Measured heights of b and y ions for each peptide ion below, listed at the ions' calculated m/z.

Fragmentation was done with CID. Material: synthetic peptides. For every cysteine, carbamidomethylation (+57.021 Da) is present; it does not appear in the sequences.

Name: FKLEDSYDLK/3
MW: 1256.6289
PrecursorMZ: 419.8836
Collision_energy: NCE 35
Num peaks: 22
130.60 30 y2^2
147.11 50 y1
260.20 999 y2
269.65 80 y4^2
276.17 130 b2
313.16 140 y5^2
317.17 190 b5^2
360.68 190 b6^2
370.68 70 y6^2
375.22 310 y3
389.25 20 b3
442.21 20 b7^2
491.74 140 y8^2
499.73 829 b8^2
518.30 130 b4
538.29 410 y4
556.27 160 b9^2
625.32 210 y5
633.32 110 b5
720.36 90 b6
740.35 60 y6
883.42 10 b7

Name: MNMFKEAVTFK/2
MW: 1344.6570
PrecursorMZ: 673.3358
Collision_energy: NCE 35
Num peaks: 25
246.09 440 b2
294.18 190 y2
377.13 430 b3
395.23 440 y3
411.74 30 y7^2
476.22 50 b8^2
485.27 70 y8^2
494.30 190 y4
524.20 120 b4
526.75 30 b9^2
550.79 819 y9^2
565.33 450 y5
600.28 60 b10^2
607.82 819 y10^2
652.29 70 b5
694.38 829 y6
781.34 180 b6
822.47 949 y7
852.37 130 b7
951.44 400 b8
969.54 999 y8
1052.49 250 b9
1100.58 539 y9
1199.56 190 b10
1214.62 100 y10

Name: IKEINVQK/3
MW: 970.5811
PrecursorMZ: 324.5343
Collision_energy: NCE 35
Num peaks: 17
147.11 50 y1
187.62 30 y3^2
242.19 20 b2
242.66 10 b4^2
244.65 30 y4^2
275.17 90 y2
299.68 110 b5^2
301.19 20 y5^2
349.22 30 b6^2
365.71 20 y6^2
371.23 20 b3
374.24 240 y3
413.25 10 b7^2
429.76 999 y7^2
484.31 30 b4
488.28 50 y4
598.36 30 b5

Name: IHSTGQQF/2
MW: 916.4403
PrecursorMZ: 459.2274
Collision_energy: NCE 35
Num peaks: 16
166.09 430 y1
251.15 110 b2
294.14 250 y2
312.66 110 b6^2
338.18 90 b3
376.69 819 b7^2
402.69 90 y7^2
422.20 30 y3
439.23 110 b4
479.22 30 y4
496.25 50 b5
580.27 50 y5
624.31 639 b6
667.30 90 y6
752.37 999 b7
804.36 20 y7

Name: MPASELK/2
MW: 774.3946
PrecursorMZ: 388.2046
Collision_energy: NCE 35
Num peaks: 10
147.11 20 y1
229.10 50 b2
260.20 280 y2
300.14 30 b3
322.68 669 y6^2
476.27 40 y4
516.21 210 b5
547.31 290 y5
629.30 20 b6
644.36 999 y6

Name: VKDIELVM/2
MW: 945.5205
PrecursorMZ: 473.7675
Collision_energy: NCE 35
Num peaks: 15
150.06 270 y1
228.17 70 b2
228.64 20 b4^2
249.13 160 y2
293.17 10 b5^2
343.20 40 b3
349.71 20 b6^2
362.21 70 y3
399.24 320 b7^2
456.28 240 b4
491.25 80 y4
585.32 160 b5
698.41 300 b6
719.36 370 y6
797.48 999 b7

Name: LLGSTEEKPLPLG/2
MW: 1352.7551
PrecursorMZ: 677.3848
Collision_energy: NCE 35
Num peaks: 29
227.18 100 b2
284.20 80 b3
286.18 480 y3
371.23 60 b4
399.26 30 y4
429.73 10 b8^2
441.75 10 y8^2
472.28 50 b5
478.26 20 b9^2
492.27 60 y9^2
496.31 130 y5
534.80 30 b10^2
535.79 30 y10^2
564.30 140 y11^2
583.33 310 b11^2
601.32 80 b6
620.84 170 y12^2
624.41 260 y6
639.87 609 b12^2
730.36 100 b7
753.45 310 y7
858.46 210 b8
882.49 290 y8
955.51 40 b9
983.54 320 y9
1068.59 999 b10
1070.57 140 y10
1127.59 759 y11
1165.65 80 b11

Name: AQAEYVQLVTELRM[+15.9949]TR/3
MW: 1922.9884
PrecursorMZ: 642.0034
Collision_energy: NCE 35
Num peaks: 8
200.10 30 b2
271.14 20 b3
461.74 10 y7^2
631.85 50 y10^2
681.38 70 y11^2
762.91 130 y12^2
827.44 200 y13^2
862.95 999 y14^2

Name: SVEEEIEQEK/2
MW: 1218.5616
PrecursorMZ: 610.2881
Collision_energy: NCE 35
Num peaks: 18
187.11 120 b2
276.16 110 y2
316.15 120 b3
388.20 70 y6^2
404.21 330 y3
445.19 130 b4
517.24 609 y8^2
533.26 839 y4
566.77 30 y9^2
574.24 260 b5
646.34 490 y5
687.32 290 b6
775.38 380 y6
816.36 240 b7
904.43 539 y7
944.42 160 b8
1033.47 999 y8
1073.46 190 b9

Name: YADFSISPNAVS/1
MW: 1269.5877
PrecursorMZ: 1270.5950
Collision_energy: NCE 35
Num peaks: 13
487.25 210 y5
574.28 340 y6
584.24 20 b5
687.37 30 y7
697.32 40 b6
774.40 60 y8
784.35 110 b7
881.40 10 b8
921.47 50 y9
995.45 40 b9
1036.49 40 y10
1066.48 210 b10
1165.55 999 b11